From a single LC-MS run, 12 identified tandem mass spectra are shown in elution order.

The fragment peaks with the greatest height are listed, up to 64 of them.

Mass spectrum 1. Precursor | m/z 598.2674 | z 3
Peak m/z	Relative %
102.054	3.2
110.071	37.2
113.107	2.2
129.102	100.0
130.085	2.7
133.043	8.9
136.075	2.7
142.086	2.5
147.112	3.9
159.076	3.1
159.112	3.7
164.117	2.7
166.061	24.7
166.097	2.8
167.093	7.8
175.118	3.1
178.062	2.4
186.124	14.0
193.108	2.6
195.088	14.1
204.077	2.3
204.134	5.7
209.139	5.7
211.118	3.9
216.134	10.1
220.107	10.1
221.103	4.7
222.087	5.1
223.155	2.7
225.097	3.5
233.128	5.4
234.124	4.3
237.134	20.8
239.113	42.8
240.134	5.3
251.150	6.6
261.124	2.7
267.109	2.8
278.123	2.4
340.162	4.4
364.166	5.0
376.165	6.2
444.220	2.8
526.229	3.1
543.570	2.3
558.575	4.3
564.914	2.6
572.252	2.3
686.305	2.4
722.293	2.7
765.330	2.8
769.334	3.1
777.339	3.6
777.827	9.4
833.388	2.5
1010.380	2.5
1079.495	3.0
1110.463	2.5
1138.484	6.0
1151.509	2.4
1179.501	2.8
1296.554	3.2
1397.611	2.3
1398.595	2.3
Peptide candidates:
1. THTGEKPC[Carbamidomethyl]KC[Carbamidomethyl]TEC[Carbamidomethyl]GK [90%]
Annotated peaks: 102.054 is E immonium, 110.071 is H immonium, 129.102 is y(1)-H2O, 130.085 is y(1)-NH3, 133.043 is C(cam) immonium, 147.112 is y(1), 186.124 is y(2)-H2O, 204.134 is y(2), 211.118 is a(2), 221.103 is b(2)-H2O, 239.113 is b(2), 340.162 is b(3), 364.166 is y(3), 526.229 is b(5), 769.334 is y(13)-NH3 2+, 777.827 is y(13) 2+

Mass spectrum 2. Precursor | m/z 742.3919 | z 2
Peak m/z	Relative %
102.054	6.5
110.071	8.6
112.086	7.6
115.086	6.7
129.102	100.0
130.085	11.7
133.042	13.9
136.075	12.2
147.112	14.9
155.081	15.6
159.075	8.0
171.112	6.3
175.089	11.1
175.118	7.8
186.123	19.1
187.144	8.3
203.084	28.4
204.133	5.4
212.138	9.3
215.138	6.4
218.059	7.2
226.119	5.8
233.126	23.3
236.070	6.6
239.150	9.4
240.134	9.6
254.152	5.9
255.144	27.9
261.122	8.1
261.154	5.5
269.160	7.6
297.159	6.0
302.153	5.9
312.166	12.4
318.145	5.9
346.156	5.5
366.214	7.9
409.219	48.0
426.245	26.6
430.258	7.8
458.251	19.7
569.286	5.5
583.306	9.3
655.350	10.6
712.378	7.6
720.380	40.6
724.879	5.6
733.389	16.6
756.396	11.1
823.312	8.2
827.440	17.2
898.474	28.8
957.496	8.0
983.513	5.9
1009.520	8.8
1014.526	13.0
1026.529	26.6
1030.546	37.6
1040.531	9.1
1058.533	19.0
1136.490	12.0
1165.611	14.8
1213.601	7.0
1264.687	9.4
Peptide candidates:
1. MAVRQAATAGTPGPR [99%]
Annotated peaks: 112.086 is R-NH3 immonium, 155.081 is internal PG, 159.075 is internal GT, 171.112 is internal AV, 175.089 is a(2), 175.118 is y(1), 203.084 is b(2), 255.144 is y(2)-NH3, 302.153 is b(3), 312.166 is y(3)-NH3, 409.219 is y(4)-NH3, 426.245 is y(4), 430.258 is a(4), 458.251 is b(4), 569.286 is b(5)-NH3, 583.306 is y(12)-NH3 2+, 655.350 is y(7), 733.389 is precursor-H2O 2+, 756.396 is y(8), 827.440 is y(9), 898.474 is y(10), 957.496 is b(10), 1026.529 is y(11), 1030.546 is a(11), 1040.531 is b(11)-H2O, 1058.533 is b(11), 1165.611 is y(12)-NH3, 1264.687 is y(13)-NH3

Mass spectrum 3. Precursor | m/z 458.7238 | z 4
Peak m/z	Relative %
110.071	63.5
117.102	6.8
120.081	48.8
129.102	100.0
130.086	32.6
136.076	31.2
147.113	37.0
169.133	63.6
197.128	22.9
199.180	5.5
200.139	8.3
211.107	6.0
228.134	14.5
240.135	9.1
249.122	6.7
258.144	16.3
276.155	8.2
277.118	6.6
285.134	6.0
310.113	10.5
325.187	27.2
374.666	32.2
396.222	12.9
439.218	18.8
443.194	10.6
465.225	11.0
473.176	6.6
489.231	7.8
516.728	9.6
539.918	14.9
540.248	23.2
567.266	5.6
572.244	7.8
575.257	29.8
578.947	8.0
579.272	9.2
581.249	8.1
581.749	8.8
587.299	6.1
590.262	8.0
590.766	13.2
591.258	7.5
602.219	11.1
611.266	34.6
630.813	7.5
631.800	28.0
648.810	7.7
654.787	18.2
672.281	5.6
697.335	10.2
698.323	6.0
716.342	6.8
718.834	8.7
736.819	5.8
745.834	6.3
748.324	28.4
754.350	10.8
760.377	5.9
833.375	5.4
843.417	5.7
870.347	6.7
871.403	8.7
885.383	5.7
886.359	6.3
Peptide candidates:
1. PVQAKFEFHHGDYEK [99%]
Annotated peaks: 110.071 is H immonium, 120.081 is F immonium, 129.102 is y(1)-H2O, 130.086 is y(1)-NH3, 136.076 is Y immonium, 147.113 is y(1), 169.133 is a(2), 197.128 is b(2), 200.139 is internal AK, 211.107 is y(3)-H2O 2+, 228.134 is internal VQ, 249.122 is internal FE-CO, 258.144 is y(2)-H2O, 276.155 is y(2), 277.118 is internal FE, 285.134 is internal FH, 310.113 is internal HGD, 325.187 is b(3), 374.666 is y(6) 2+, 396.222 is b(4), 439.218 is y(3), 443.194 is y(7) 2+, 465.225 is b(12) 3+, 473.176 is internal HGDY, 516.728 is y(8) 2+, 572.244 is y(9)-H2O 2+, 578.947 is y(14) 3+, 581.249 is y(9) 2+, 581.749 is y(9) 2+ 13C, 611.266 is y(5), 630.813 is b(11)-H2O 2+, 654.787 is y(10) 2+, 697.335 is b(12) 2+, 718.834 is y(11) 2+, 745.834 is y(12)-NH3 2+, 748.324 is y(6), 754.350 is y(12) 2+, 885.383 is y(7)

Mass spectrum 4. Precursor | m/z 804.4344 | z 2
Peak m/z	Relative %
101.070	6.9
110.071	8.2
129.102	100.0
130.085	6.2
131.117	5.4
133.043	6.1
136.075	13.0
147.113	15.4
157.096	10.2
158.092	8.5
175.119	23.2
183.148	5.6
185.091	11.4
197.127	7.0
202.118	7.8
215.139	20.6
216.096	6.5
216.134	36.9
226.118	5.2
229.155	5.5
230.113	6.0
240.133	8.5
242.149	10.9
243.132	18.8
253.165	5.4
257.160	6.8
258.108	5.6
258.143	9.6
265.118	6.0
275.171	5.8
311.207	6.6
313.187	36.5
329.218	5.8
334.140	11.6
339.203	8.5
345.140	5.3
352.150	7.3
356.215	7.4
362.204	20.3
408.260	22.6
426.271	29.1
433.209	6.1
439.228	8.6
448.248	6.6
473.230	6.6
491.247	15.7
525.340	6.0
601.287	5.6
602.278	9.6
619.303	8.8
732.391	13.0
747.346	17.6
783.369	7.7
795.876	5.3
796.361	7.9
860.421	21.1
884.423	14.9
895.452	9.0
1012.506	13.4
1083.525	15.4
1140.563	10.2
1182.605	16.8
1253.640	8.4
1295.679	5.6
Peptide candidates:
1. PSKIVSTYLQESQK [99%]
Annotated peaks: 101.070 is Q immonium, 129.102 is y(1)-H2O, 130.085 is y(1)-NH3, 136.075 is Y immonium, 147.113 is y(1), 157.096 is a(2), 185.091 is b(2), 257.160 is y(2)-H2O, 258.143 is y(2)-NH3, 275.171 is y(2), 311.207 is internal SKI-H2O, 313.187 is b(3), 329.218 is internal SKI, 334.140 is internal STY-H2O, 345.140 is internal QES, 352.150 is internal STY, 362.204 is y(3), 408.260 is b(4)-H2O, 426.271 is b(4), 439.228 is y(7)-H2O 2+, 473.230 is y(4)-H2O, 491.247 is y(4), 525.340 is b(5), 601.287 is y(5)-H2O, 602.278 is y(5)-NH3, 619.303 is y(5), 732.391 is y(6), 895.452 is y(7), 1083.525 is y(9), 1182.605 is y(10), 1295.679 is y(11)

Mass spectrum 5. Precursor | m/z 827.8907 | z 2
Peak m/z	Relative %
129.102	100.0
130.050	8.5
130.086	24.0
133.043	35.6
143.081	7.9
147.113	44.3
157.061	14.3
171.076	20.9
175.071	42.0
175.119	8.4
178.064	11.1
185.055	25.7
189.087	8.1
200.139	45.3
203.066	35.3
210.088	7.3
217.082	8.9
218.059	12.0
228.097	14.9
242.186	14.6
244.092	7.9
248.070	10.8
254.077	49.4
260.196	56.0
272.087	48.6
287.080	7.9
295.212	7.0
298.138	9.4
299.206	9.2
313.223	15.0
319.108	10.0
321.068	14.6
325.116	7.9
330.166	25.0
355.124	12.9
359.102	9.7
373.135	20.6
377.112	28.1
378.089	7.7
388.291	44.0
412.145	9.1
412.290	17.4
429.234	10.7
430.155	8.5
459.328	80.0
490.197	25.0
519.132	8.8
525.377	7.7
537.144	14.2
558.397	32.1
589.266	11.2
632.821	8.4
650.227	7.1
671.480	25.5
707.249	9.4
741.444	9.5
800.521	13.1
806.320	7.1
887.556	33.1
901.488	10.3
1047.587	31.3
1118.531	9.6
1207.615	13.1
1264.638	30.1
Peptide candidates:
1. DSSTGC[Carbamidomethyl]C[Carbamidomethyl]SELVAKIK [99%]
Annotated peaks: 129.102 is y(1)-H2O, 130.086 is y(1)-NH3, 133.043 is C(cam) immonium, 147.113 is y(1), 171.076 is internal ST-H2O, 175.071 is a(2), 185.055 is b(2)-H2O, 189.087 is internal ST, 200.139 is internal AK, 203.066 is b(2), 217.082 is internal SE, 218.059 is internal GC[Carbamidomethyl], 242.186 is y(2)-H2O, 248.070 is internal C[Carbamidomethyl]S, 260.196 is y(2), 272.087 is b(3)-H2O, 299.206 is internal VAK, 313.223 is internal AKI, 319.108 is internal TGC[Carbamidomethyl], 321.068 is internal C[Carbamidomethyl]C[Carbamidomethyl], 330.166 is internal SEL, 359.102 is internal C[Carbamidomethyl]SE-H2O, 373.135 is b(4)-H2O, 377.112 is internal C[Carbamidomethyl]SE, 378.089 is internal GC[Carbamidomethyl]C[Carbamidomethyl], 388.291 is y(3), 412.290 is internal LVAK, 429.234 is internal SELV, 430.155 is b(5)-H2O, 459.328 is y(4), 490.197 is internal C[Carbamidomethyl]SEL, 537.144 is internal C[Carbamidomethyl]C[Carbamidomethyl]SE, 558.397 is y(5), 632.821 is y(11) 2+, 671.480 is y(6), 800.521 is y(7), 887.556 is y(8), 1047.587 is y(9), 1207.615 is y(10), 1264.638 is y(11)

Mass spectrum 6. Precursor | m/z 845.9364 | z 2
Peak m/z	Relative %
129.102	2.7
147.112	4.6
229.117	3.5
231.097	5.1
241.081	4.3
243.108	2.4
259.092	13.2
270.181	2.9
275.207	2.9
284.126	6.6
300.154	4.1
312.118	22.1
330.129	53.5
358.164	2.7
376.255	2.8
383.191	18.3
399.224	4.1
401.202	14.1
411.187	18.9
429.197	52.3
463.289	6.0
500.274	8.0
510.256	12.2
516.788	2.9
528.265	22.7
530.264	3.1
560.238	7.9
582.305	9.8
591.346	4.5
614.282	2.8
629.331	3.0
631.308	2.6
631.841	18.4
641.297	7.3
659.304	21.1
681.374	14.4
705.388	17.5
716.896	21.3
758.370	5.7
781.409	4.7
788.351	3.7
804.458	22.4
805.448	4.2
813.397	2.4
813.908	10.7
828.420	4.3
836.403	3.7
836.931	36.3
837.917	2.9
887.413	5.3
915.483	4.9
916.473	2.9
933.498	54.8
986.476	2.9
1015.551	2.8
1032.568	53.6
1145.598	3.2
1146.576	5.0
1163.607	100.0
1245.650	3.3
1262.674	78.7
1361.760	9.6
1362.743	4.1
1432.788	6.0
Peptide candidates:
1. EEAVVMVEVNQSTKK [99%]
Annotated peaks: 129.102 is y(1)-H2O, 147.112 is y(1), 229.117 is internal VE, 231.097 is a(2), 241.081 is b(2)-H2O, 243.108 is internal NQ, 259.092 is b(2), 270.181 is internal AVV, 275.207 is y(2), 300.154 is internal EAV, 312.118 is b(3)-H2O, 330.129 is b(3), 376.255 is y(3), 399.224 is internal EAVV, 401.202 is a(4), 411.187 is b(4)-H2O, 429.197 is b(4), 463.289 is y(4), 500.274 is a(5), 510.256 is b(5)-H2O, 516.788 is y(9) 2+, 528.265 is b(5), 582.305 is y(10) 2+, 591.346 is y(5), 631.308 is a(6), 631.841 is y(11) 2+, 641.297 is b(6)-H2O, 659.304 is b(6), 681.374 is y(12) 2+, 705.388 is y(6), 716.896 is y(13) 2+, 758.370 is b(7), 781.409 is y(14) 2+, 804.458 is y(7), 836.931 is precursor-H2O 2+, 887.413 is b(8), 915.483 is y(8)-H2O, 916.473 is y(8)-NH3, 933.498 is y(8), 986.476 is b(9), 1015.551 is y(9)-NH3, 1032.568 is y(9), 1145.598 is y(10)-H2O, 1146.576 is y(10)-NH3, 1163.607 is y(10), 1245.650 is y(11)-NH3, 1262.674 is y(11), 1361.760 is y(12), 1432.788 is y(13)

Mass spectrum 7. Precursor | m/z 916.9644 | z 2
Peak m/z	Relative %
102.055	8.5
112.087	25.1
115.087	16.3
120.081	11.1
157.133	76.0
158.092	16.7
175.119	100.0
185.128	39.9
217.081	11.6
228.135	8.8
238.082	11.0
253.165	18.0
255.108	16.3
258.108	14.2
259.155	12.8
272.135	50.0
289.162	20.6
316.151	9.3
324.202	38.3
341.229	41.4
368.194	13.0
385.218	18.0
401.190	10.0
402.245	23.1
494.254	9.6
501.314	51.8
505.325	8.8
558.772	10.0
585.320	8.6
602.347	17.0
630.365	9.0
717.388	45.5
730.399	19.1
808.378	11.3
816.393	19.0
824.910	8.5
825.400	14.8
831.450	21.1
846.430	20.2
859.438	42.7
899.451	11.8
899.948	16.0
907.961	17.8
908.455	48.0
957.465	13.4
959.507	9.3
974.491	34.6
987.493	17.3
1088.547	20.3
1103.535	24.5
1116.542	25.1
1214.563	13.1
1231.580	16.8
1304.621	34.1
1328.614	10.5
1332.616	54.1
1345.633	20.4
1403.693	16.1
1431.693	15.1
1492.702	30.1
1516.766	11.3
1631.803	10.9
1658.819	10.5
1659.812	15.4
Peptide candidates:
1. AIRFNQEQESEVLNR [99%]
Annotated peaks: 102.055 is E immonium, 112.087 is R-NH3 immonium, 120.081 is F immonium, 157.133 is a(2), 158.092 is y(1)-NH3, 175.119 is y(1), 185.128 is b(2), 217.081 is internal ES, 228.135 is internal LN, 258.108 is internal QE, 272.135 is y(2)-NH3, 289.162 is y(2), 316.151 is internal SEV, 324.202 is b(3)-NH3, 341.229 is b(3), 385.218 is y(3)-NH3, 402.245 is y(3), 494.254 is b(8) 2+, 501.314 is y(4), 558.772 is b(9) 2+, 585.320 is b(5)-NH3, 717.388 is y(6), 730.399 is b(6), 816.393 is y(13)-NH3 2+, 824.910 is y(13) 2+, 831.450 is a(7), 846.430 is y(7), 859.438 is b(7), 907.961 is precursor-H2O 2+, 908.455 is precursor-NH3 2+, 957.465 is y(8)-NH3, 959.507 is a(8), 974.491 is y(8), 987.493 is b(8), 1088.547 is a(9), 1103.535 is y(9), 1116.542 is b(9), 1214.563 is y(10)-NH3, 1231.580 is y(10), 1304.621 is a(11), 1328.614 is y(11)-NH3, 1332.616 is b(11), 1345.633 is y(11), 1403.693 is a(12), 1431.693 is b(12), 1492.702 is y(12), 1658.819 is b(14), 1659.812 is b(14) 13C

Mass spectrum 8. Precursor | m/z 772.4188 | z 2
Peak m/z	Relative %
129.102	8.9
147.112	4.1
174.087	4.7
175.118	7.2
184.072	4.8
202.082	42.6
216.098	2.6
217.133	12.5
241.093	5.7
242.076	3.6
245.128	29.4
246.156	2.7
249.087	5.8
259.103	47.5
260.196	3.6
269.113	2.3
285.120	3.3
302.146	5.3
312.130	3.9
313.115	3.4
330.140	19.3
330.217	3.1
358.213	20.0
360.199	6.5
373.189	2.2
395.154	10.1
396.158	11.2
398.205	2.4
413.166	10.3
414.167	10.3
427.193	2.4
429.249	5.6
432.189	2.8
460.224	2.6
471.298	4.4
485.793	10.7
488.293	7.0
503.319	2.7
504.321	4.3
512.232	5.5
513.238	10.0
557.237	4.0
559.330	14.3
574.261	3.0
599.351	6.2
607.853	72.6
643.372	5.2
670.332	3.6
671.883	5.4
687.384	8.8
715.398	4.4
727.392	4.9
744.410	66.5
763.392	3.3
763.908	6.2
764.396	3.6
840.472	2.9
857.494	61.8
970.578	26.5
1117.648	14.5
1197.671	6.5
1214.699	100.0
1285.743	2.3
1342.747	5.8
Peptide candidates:
1. NSGAPFILGQAKNAR [99%]
Annotated peaks: 174.087 is a(2), 175.118 is y(1), 184.072 is b(2)-H2O, 202.082 is b(2), 216.098 is internal SGA, 217.133 is internal PF-CO, 241.093 is b(3)-H2O, 242.076 is b(3)-NH3, 245.128 is internal PF, 246.156 is y(2), 259.103 is b(3), 302.146 is a(4), 312.130 is b(4)-H2O, 313.115 is b(4)-NH3, 330.140 is b(4), 358.213 is internal PFI, 360.199 is y(3), 373.189 is internal GAPF, 427.193 is b(5), 429.249 is y(8) 2+, 471.298 is internal PFIL, 485.793 is y(9) 2+, 488.293 is y(4), 557.237 is b(6)-NH3, 559.330 is y(5), 574.261 is b(6), 607.853 is y(11) 2+, 643.372 is y(12) 2+, 671.883 is y(13) 2+, 687.384 is y(6), 715.398 is y(14) 2+, 744.410 is y(7), 763.908 is precursor-NH3 2+, 840.472 is y(8)-NH3, 857.494 is y(8), 970.578 is y(9), 1117.648 is y(10), 1197.671 is y(11)-NH3, 1214.699 is y(11), 1285.743 is y(12), 1342.747 is y(13)

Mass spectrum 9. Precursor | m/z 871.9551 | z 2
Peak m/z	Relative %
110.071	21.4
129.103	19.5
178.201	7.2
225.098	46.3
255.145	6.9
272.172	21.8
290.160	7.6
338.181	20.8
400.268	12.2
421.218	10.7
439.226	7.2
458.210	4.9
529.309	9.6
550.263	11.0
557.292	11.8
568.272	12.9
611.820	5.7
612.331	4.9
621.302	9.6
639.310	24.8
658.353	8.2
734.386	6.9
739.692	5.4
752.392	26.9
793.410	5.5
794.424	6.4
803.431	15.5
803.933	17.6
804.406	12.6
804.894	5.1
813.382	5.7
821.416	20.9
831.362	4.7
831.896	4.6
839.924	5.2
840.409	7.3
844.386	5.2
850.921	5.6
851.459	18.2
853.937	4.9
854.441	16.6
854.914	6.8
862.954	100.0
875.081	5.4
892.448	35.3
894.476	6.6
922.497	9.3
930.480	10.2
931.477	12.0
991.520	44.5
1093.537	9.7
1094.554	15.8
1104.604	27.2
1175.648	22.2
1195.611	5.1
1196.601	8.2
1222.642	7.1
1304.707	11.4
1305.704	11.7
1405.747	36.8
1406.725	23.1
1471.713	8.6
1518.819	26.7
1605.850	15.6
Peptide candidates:
1. HSITEAIVAYEEKPR [99%]
Annotated peaks: 110.071 is H immonium, 225.098 is b(2), 255.145 is y(2)-NH3, 272.172 is y(2), 338.181 is b(3), 400.268 is y(3), 421.218 is b(4)-H2O, 439.226 is b(4), 529.309 is y(4), 550.263 is b(5)-H2O, 568.272 is b(5), 621.302 is b(6)-H2O, 639.310 is b(6), 658.353 is y(5), 734.386 is b(7)-H2O, 752.392 is b(7), 794.424 is y(14)-H2O 2+, 803.431 is y(14) 2+, 803.933 is y(14) 2+ 13C, 821.416 is y(6), 851.459 is b(8), 862.954 is precursor-H2O 2+, 892.448 is y(7), 922.497 is b(9), 991.520 is y(8), 1104.604 is y(9), 1175.648 is y(10), 1196.601 is b(11)-H2O, 1405.747 is y(12), 1518.819 is y(13), 1605.850 is y(14)

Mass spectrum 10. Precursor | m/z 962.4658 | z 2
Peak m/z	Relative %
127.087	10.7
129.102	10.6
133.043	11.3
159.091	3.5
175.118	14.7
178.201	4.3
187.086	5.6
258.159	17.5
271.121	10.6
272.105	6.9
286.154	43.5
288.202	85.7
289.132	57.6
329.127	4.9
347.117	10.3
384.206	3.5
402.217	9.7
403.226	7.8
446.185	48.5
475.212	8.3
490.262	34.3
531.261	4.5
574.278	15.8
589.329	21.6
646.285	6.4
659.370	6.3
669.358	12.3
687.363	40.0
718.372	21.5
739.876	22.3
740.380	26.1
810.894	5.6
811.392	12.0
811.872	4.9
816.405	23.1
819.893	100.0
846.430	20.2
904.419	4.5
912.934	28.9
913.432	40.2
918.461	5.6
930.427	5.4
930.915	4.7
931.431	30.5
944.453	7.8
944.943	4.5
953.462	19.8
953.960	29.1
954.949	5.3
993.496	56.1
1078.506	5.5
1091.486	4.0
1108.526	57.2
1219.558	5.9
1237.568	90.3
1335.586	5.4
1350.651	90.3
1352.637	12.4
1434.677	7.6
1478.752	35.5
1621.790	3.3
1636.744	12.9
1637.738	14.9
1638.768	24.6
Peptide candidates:
1. VWC[Carbamidomethyl]KLEDFQEVSDLR [99%]
Annotated peaks: 133.043 is C(cam) immonium, 159.091 is W immonium, 175.118 is y(1), 258.159 is a(2), 286.154 is b(2), 288.202 is y(2), 289.132 is internal C[Carbamidomethyl]K, 347.117 is internal WC[Carbamidomethyl], 402.217 is internal C[Carbamidomethyl]KL, 403.226 is y(3), 446.185 is b(3), 475.212 is internal WC[Carbamidomethyl]K, 490.262 is y(4), 531.261 is internal C[Carbamidomethyl]KLE, 574.278 is b(4), 589.329 is y(5), 659.370 is a(5), 669.358 is b(5)-H2O, 687.363 is b(5), 718.372 is y(6), 739.876 is y(12) 2+, 740.380 is y(12) 2+ 13C, 810.894 is y(13)-H2O 2+, 816.405 is b(6), 819.893 is y(13) 2+, 846.430 is y(7), 904.419 is y(14)-NH3 2+, 912.934 is y(14) 2+, 913.432 is y(14) 2+ 13C, 931.431 is b(7), 953.462 is precursor-H2O 2+, 953.960 is precursor-NH3 2+, 993.496 is y(8), 1078.506 is b(8), 1108.526 is y(9), 1219.558 is y(10)-H2O, 1237.568 is y(10), 1350.651 is y(11), 1434.677 is b(11), 1478.752 is y(12), 1636.744 is b(13), 1637.738 is b(13) 13C, 1638.768 is y(13)

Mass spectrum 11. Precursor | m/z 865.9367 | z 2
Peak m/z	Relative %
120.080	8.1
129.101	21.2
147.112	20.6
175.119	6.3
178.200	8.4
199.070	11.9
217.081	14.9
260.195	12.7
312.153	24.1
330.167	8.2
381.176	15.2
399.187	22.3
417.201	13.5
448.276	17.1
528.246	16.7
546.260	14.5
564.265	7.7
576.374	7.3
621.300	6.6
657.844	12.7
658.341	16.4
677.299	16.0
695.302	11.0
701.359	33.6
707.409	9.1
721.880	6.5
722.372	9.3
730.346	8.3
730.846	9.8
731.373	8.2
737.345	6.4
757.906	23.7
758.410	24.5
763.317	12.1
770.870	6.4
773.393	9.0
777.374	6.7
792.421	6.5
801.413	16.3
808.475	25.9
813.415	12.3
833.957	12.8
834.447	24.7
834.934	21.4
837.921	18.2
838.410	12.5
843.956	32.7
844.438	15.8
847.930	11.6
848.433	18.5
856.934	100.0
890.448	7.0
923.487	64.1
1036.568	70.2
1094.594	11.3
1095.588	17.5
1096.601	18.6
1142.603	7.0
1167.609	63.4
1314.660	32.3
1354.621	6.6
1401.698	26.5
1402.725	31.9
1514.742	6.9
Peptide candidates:
1. ESLSFMIDTMKSTLK [99%]
Annotated peaks: 120.080 is F immonium, 129.101 is y(1)-H2O, 147.112 is y(1), 199.070 is b(2)-H2O, 217.081 is b(2), 260.195 is y(2), 312.153 is b(3)-H2O, 330.167 is b(3), 399.187 is b(4)-H2O, 417.201 is b(4), 448.276 is y(4), 546.260 is b(5)-H2O, 564.265 is b(5), 576.374 is y(5), 657.844 is y(11) 2+, 658.341 is y(11) 2+ 13C, 677.299 is b(6)-H2O, 695.302 is b(6), 701.359 is y(12) 2+, 707.409 is y(6), 757.906 is y(13) 2+, 758.410 is y(13) 2+ 13C, 792.421 is y(14)-H2O 2+, 801.413 is y(14) 2+, 808.475 is y(7), 856.934 is precursor-H2O 2+, 923.487 is y(8), 1036.568 is y(9), 1167.609 is y(10), 1314.660 is y(11), 1401.698 is y(12)

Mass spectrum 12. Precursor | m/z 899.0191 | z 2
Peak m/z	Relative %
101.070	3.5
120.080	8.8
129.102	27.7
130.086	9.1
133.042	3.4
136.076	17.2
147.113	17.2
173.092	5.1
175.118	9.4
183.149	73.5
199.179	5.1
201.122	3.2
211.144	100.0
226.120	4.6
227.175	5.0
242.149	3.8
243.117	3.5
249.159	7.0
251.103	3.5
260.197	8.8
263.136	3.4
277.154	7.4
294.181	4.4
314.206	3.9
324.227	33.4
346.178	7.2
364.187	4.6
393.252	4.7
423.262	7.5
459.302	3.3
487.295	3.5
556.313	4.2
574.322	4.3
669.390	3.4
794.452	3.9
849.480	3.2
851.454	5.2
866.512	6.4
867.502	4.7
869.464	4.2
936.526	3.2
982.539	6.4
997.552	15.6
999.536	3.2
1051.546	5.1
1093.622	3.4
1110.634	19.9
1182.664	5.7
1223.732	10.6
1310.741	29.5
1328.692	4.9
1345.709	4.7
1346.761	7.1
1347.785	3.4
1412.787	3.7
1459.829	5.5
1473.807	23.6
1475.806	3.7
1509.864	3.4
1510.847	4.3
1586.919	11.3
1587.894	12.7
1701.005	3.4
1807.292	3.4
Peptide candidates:
1. PLLYSLIMSRTVYLK [99%]
Annotated peaks: 129.102 is y(1)-H2O, 130.086 is y(1)-NH3, 136.076 is Y immonium, 147.113 is y(1), 183.149 is a(2), 199.179 is internal LL-CO, 201.122 is internal SL, 211.144 is b(2), 227.175 is internal LL, 249.159 is internal LY-CO, 251.103 is internal YS, 260.197 is y(2), 277.154 is internal LY, 314.206 is internal SLI, 324.227 is b(3), 346.178 is internal LYS-H2O, 364.187 is internal LYS, 423.262 is y(3), 487.295 is b(4), 556.313 is b(5)-H2O, 574.322 is b(5), 669.390 is b(6)-H2O, 849.480 is y(7)-NH3, 866.512 is y(7), 997.552 is y(8), 1093.622 is y(9)-NH3, 1110.634 is y(9), 1223.732 is y(10), 1310.741 is y(11), 1473.807 is y(12), 1586.919 is y(13)

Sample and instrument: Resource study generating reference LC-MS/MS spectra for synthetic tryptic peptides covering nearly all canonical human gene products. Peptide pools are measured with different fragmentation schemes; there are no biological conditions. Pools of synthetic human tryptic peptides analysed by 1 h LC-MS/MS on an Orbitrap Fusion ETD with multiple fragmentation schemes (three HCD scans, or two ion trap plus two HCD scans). Sample conditions: run type: standard. The fragmentation method was HCD. The sample consists of synthetic peptides.